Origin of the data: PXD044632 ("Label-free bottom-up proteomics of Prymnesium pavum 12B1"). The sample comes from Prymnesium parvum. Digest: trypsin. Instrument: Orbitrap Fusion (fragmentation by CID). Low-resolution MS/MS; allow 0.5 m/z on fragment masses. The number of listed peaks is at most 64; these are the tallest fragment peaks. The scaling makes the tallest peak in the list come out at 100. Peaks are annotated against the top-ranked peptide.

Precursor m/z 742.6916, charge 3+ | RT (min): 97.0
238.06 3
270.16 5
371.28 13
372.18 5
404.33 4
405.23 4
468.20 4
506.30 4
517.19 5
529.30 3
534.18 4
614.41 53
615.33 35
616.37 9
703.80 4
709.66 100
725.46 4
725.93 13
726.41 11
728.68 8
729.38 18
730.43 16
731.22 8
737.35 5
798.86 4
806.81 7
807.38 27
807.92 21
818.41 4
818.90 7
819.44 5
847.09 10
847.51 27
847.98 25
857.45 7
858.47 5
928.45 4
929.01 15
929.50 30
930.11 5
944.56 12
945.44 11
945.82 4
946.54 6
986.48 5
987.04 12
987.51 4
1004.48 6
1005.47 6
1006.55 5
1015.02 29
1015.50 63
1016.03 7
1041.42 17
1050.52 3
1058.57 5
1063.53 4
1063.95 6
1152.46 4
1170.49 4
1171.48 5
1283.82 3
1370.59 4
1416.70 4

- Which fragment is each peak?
  404.33 = y(4), 614.41 = y(6) +PI, 729.38 = y(7) +D, 857.45 = y(8) +K, 944.56 = y(9) +S, 529.30 = y(10)++ +L, 725.46 = y(14)++, 818.41 = y(15)++ +W, 928.45 = y(17)++ +YG, 371.28 = b(4), 534.18 = b(5) +Y, 238.06 = b(3)-H2O, 1004.48 = b(10)-H2O, 506.30 = a(5)

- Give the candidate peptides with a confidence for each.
  TPGDYGWGTSFLSKDPIAADK, 0.99